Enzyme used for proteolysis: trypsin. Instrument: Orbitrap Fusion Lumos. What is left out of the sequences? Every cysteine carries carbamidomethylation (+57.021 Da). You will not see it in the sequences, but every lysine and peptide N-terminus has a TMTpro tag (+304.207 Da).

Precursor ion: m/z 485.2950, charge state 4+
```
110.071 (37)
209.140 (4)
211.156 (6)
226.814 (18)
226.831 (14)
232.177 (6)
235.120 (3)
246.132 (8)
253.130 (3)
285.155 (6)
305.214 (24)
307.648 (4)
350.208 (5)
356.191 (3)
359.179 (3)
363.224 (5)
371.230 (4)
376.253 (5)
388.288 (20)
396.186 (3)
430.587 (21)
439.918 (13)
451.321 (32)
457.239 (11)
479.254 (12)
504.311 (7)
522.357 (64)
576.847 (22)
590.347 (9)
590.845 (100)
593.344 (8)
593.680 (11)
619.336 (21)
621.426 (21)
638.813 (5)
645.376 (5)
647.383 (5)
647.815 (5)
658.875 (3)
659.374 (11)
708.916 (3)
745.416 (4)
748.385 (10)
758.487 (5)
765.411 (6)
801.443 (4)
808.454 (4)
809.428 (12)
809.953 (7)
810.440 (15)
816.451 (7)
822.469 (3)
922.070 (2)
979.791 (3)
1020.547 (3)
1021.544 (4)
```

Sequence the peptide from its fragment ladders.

Precursor neutral mass is 1937.151 Da (m/z 485.2950, charge state 4+).

y ladder, read from the C-terminal end, beginning with water plus a proton (19.018):
y1 451.321: +432.303 = K(+304.21)
y2 522.357: +71.036 = A
y3 621.426: +99.069 = V
y4 758.487: +137.061 = H
Delta (MH+ - last y): 1179.67 = a gap of unknown composition

b series from the N-terminal end, starting value H+ (1.007):
b1 376.253: +375.246 = A with the terminal +304.21
b? 504.311: +128.058 = a gap (could be Q, or A + G, in either order)
b? 619.336: +115.025 = D
b? 748.385: +129.049 = E

Across the two ladders, b 748.385 to the complement of y 758.487: 432.29 = K(+304.21)

Sequence with mass gaps: A[gap 128.058]DEKHVAK.

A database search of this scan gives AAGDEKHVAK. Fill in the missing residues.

The gap of 128.058 is AG, calculated 128.059.
The peptide's calculated mass is 1937.152 Da.

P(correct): 99%
Assigned peaks:
mz,ion
451.321,y1 +K
522.357,y2 +A
621.426,y3 +V
758.487,y4 +H
376.253,b1 +A
504.311,b3 +AG
619.336,b4 +D
748.385,b5 +E
590.845,b6²⁺ +K
659.374,b7²⁺ +H
439.918,b7³⁺
708.916,b8²⁺ +V
371.230,y4-NH3²⁺
110.071,imm H
305.214,tag ion